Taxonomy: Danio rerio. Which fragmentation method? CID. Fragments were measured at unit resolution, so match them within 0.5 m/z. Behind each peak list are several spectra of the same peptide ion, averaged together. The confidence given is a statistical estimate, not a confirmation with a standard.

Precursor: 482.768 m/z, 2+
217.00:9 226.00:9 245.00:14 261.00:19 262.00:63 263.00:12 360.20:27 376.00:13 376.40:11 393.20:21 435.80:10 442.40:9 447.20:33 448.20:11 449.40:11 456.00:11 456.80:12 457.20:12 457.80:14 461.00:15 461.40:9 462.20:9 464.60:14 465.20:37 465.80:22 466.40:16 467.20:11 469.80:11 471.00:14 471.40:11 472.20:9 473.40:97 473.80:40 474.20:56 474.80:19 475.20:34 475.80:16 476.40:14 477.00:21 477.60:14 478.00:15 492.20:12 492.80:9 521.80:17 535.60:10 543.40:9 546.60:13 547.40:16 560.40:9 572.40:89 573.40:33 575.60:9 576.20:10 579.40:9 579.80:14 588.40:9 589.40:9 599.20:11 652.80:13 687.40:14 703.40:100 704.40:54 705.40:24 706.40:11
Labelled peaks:
- b2, 262.00
- y3, 360.20
- b3, 393.20
- y4, 473.40
- p-18(2+), 473.80
- b4, 492.20
- y5, 572.40
- y5 isotope, 573.40
- b6-17, 687.40
- y6, 703.40
First choice: FNMVLVNK, probability 99%
Calculated monoisotopic mass: 963.5212 Da | Matched intensity: 37% | Order not shown by the fragments: F1-N2, V6-K8